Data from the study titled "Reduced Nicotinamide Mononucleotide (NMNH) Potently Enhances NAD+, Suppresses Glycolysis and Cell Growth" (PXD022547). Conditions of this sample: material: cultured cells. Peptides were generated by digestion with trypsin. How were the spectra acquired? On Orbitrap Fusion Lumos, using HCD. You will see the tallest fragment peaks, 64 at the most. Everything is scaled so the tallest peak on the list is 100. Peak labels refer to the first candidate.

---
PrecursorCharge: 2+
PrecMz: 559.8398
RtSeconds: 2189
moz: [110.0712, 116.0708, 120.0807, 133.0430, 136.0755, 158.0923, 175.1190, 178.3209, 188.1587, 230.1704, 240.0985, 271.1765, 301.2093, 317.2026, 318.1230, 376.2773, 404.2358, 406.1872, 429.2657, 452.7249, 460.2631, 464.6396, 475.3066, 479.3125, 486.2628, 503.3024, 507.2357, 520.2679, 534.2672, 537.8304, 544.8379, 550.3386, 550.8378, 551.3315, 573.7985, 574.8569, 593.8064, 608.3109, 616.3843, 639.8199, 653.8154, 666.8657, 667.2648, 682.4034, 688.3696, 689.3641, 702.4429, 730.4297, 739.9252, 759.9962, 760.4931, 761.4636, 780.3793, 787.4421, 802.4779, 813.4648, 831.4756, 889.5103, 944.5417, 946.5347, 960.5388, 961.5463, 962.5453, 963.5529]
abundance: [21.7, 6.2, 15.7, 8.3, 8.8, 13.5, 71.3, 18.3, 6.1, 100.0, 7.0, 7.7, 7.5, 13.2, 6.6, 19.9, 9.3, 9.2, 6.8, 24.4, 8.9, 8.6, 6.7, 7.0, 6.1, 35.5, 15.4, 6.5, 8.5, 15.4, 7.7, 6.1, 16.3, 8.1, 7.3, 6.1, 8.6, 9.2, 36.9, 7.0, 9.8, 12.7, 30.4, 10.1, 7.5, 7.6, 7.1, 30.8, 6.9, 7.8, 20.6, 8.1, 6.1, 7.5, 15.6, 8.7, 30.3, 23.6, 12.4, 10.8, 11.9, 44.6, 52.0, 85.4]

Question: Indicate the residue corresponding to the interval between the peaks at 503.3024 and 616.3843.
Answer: The gap equals 113.0819 and corresponds to leucine or isoleucine (L/I), which has a residue mass of 113.0841.

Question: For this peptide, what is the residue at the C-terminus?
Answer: Arginine (R)

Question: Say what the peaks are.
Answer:
158.0923 → y1-NH3
175.1190 → y1
230.1704 → cleaved tag
271.1765 → y2-NH3
317.2026 → b1
404.2358 → b2
475.3066 → a3
486.2628 → y4-NH3
503.3024 → b3
550.8378 → parent-H2O 2+
551.3315 → parent-NH3 2+
616.3843 → b4
730.4297 → b5
802.4779 → y7
813.4648 → b6-H2O
831.4756 → b6

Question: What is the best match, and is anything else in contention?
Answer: [TMT6plex]-SSVINTLR (0.99)

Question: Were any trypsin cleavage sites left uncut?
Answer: No site was missed.

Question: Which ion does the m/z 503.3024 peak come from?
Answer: The peak at m/z 503.3024 comes from b3, that is, the first 3 residues (SSV), charge 1+.

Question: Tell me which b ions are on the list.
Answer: b1, b2, b3, b4, b5 and b6.